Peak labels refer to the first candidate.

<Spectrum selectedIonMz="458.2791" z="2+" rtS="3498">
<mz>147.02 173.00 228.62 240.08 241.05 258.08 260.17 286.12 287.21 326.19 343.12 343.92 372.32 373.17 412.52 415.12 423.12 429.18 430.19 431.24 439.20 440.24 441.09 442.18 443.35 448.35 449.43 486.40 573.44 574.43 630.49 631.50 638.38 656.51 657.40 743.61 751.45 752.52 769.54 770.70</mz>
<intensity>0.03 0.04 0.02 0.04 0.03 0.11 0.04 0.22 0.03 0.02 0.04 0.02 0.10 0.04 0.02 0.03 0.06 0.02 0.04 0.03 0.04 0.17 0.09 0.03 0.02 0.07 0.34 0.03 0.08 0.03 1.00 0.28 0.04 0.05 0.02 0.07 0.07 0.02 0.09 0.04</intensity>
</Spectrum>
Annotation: 147.02 y1; 260.17 y2; 630.49 y5; 286.12 b3; 415.12 b4; 656.51 b6; 638.38 b6-H2O; 751.45 b7-H2O; 258.08 a3; 769.54 b7 or y7-NH3; 449.43 parent-H2O++; 631.50 y5 iso1; 657.40 b6 iso1
First choice: EVGEKILK [90%] or DLDKALLK [10%]
More than one sequence is compatible with the scan.
Mods: none; Formula: C41H74N10O13; Monoisotopic mass: 914.5437 Da; Precursor error: -0.0 ppm; Share of listed intensity explained: 66%; Cleavages seen: 4 of 7; Protein match: RAB7A-interacting MON1-CCZ1 complex subunit 1 (RIMOC1, A6NDU8); Location: 255-262; Organism: Homo sapiens; Measured neutral mass: 914.544 Da

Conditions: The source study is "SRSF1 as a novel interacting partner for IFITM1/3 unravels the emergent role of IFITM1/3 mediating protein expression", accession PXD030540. The sample under study is from Homo sapiens. Recorded for this sample: strain: SiHa; material: cell lysate streptavidin pull-down eluate; time: 48 h after transfection; extract: streptavidin affinity purification; silac mix: SBP-IFITM1 pull-down vs SBP-empty vector pull-down. The proteins were cleaved with trypsin. Acquisition: CID on LTQ Orbitrap Elite. MS2 resolution: low (0.5 m/z tolerance).